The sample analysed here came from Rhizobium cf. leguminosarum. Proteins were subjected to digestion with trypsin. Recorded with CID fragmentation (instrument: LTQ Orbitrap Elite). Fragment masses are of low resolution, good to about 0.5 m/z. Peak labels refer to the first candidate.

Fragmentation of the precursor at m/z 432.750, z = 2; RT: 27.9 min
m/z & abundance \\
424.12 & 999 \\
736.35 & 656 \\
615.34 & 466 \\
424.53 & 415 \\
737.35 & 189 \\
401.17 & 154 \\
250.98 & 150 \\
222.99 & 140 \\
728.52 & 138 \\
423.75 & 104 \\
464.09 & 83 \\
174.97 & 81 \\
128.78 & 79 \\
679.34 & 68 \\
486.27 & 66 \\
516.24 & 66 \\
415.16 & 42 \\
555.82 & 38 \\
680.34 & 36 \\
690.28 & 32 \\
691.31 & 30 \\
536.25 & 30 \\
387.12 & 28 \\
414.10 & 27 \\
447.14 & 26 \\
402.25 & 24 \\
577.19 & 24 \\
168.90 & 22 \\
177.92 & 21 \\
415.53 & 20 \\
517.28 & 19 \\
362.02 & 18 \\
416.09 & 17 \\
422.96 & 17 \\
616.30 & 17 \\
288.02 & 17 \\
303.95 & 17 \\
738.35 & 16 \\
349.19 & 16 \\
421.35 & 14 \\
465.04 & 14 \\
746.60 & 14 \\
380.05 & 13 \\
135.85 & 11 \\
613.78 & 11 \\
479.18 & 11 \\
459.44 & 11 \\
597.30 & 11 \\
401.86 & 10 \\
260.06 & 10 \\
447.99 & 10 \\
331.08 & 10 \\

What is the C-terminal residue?
Arginine (R).

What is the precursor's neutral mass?
863.485 Da, found by subtracting 1.00728 from the m/z and multiplying the difference by 2.

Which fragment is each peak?
b2-NH3 (168.90); y1 (174.97); y3 (401.17); precursor-H2O^2 (424.12); precursor-NH3^2 (424.53); b4-NH3 (447.14); b4-NH3 isotope (447.99); b4 (464.09); b4 isotope (465.04); y4 (516.24); y4 isotope (517.28); b5 (577.19); y5 (679.34); y5 isotope (680.34); b6 (690.28); y6 (736.35); y6 isotope (737.35)

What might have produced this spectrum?
KGYDILR (prob. 0.99)

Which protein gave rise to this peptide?
ATP synthase gamma chain (atpG, B5ZSN8, Rhizobium leguminosarum), residues 124 to 130 (not unique: other genes encoding it, 1).

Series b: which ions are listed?
b4, b5 and b6.

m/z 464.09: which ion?
m/z 464.09, ion b4, the first 4 residues (KGYD), charge 1+.